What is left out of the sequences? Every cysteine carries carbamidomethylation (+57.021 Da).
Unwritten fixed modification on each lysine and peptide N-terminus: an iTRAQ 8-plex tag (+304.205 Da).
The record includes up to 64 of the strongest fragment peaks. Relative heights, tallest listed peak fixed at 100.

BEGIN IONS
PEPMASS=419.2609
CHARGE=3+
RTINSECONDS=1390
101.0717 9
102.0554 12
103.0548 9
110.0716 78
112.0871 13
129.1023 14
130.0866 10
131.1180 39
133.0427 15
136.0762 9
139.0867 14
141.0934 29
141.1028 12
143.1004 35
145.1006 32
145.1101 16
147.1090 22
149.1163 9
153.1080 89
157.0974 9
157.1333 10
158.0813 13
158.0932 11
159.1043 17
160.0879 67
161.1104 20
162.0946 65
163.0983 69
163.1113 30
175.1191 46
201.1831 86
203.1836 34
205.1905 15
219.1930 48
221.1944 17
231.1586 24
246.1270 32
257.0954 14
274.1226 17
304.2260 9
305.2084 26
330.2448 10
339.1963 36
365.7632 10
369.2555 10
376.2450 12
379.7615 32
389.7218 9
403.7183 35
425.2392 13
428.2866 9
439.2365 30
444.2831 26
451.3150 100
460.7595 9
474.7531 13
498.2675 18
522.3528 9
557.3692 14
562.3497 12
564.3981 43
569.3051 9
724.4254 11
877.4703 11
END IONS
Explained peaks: 110.0716 = imm. H, 160.0879 = y3²⁺, 175.1191 = y1, 112.0871 = imm. R-NH3, 158.0932 = y1-NH3, 569.3051 = y5
Rank 1: VGILHLGSR [80%]

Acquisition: organism=Homo sapiens. Conditions of this sample: material: uterosacral ligament connective tissue. Protease: trypsin. MS instrument: Q Exactive.